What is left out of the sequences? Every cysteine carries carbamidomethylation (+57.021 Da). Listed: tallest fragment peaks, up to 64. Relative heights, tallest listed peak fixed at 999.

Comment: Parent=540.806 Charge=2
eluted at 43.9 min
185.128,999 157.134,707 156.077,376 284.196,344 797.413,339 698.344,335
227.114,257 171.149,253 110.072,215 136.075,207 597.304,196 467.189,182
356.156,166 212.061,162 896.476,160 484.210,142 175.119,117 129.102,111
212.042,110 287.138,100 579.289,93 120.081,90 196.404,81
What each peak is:
y1	156.08
y2	227.11
y3	356.16
y4	484.21
y5	597.30
y6	698.34
y7	797.41
y8	896.48
b2	185.13
b3	284.20
y4-NH3	467.19
y5-H2O	579.29
a2	157.13
imm(H)	110.07
Likeliest peptide: ALVVTIQEAH - 99%
Chemical formula: C48H81N13O15
Theoretical neutral mass: 1079.5975 Da
Share of listed intensity explained: 79%
Bonds covered: 8 of 9
Precursor neutral mass: 1079.597 Da
Peptide ends: one end was not made by the enzyme

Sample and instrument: Species listed for the study: Mus musculus and Rattus norvegicus. Sample details: genotype: T178B knockdown (shRNA); treatment: affinity purification with anti-PTPRS; method: Q Exactive HF-X, HCD top25. Digestion enzyme: trypsin.